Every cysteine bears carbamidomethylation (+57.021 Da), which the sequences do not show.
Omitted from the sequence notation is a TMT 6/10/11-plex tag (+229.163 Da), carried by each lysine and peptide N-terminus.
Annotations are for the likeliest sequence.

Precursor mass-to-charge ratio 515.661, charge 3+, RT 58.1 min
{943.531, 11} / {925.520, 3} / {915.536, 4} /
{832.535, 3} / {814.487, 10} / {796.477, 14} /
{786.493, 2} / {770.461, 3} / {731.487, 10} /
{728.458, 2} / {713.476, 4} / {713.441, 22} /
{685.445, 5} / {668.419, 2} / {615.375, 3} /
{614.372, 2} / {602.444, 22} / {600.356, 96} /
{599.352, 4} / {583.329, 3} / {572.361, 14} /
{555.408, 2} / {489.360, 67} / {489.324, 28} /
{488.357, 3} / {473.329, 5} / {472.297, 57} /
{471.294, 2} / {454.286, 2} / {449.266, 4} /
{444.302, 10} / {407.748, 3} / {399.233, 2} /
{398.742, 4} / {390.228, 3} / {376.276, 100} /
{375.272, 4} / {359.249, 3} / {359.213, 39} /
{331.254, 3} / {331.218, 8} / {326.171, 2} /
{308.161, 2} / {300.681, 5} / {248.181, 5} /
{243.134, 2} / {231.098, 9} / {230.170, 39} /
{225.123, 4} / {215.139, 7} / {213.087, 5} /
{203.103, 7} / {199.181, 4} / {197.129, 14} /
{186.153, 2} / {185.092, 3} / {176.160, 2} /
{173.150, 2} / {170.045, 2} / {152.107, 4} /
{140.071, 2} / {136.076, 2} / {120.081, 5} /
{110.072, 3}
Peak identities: 376.276: y1, 489.360: y2, 602.444: y3, 731.487: y4, 832.535: y5, 359.213: b1, 472.297: b2, 600.356: b3, 713.441: b4, 814.487: b5, 943.531: b6, 359.249: y1-17, 713.476: y4-18, 454.286: b2-18, 583.329: b3-17, 796.477: b5-18, 925.520: b6-18, 331.218: a1, 444.302: a2, 572.361: a3, 685.445: a4, 786.493: a5, 915.536: a6, 197.129: int. LT-18, 203.103: int. TE-28, 213.087: int. TE-18, 215.139: int. LT, 225.123: int. EL-18, 231.098: int. TE, 243.134: int. EL, 230.170: cleaved tag
Match: ELQLTELLK (confidence 99%)
Mods: only the fixed ones; Theoretical neutral mass: 1543.9591 Da; Explained intensity: 83%; Bonds covered: 8 of 8; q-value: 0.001; Organism: Plasmodium falciparum; Observed mass: 1543.961 Da

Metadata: The sample was taken from Plasmodium falciparum. Recorded for this sample: run type: fraction series; material: live cells; treatment: SC83288 dose series and vehicle (DMSO); thermal challenge temperature: 37 °C; TMT channels: 10-point SC83288 concentration range and DMSO; fraction: 8. The proteins underwent trypsin digestion. Mass spectrometer Q Exactive, fragmentation HCD.